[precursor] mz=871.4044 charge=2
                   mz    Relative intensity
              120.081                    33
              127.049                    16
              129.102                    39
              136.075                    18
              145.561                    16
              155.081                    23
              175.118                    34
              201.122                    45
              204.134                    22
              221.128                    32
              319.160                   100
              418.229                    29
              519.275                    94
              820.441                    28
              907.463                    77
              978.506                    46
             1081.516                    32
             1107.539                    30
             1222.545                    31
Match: GDVTFDEASSTLTVDGK (probable, 90%)
Elemental formula: C73H116N18O31
Monoisotopic mass: 1740.8054 Da
Error: -6.4 ppm
Bond coverage: 8 of 16
From protein: Glyceraldehyde-3-phosphate dehydrogenase (PANT1444_LOCUS10261, A0A7S0ELY2)
Position in protein: 58-74
Organism: Phaeocystis antarctica
Ion assignments: 120.081 = immonium F, 129.102 = y1-H2O, 201.122 = int VT, 204.134 = y2, 319.160 = y3, 418.229 = y4, 519.275 = y5, 820.441 = y8, 907.463 = y9, 978.506 = y10, 1107.539 = y11

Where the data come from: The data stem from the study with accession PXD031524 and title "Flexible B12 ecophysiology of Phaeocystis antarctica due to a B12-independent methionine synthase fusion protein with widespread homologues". organism=Phaeocystis antarctica. The digesting enzyme was trypsin. MS instrument: Q Exactive.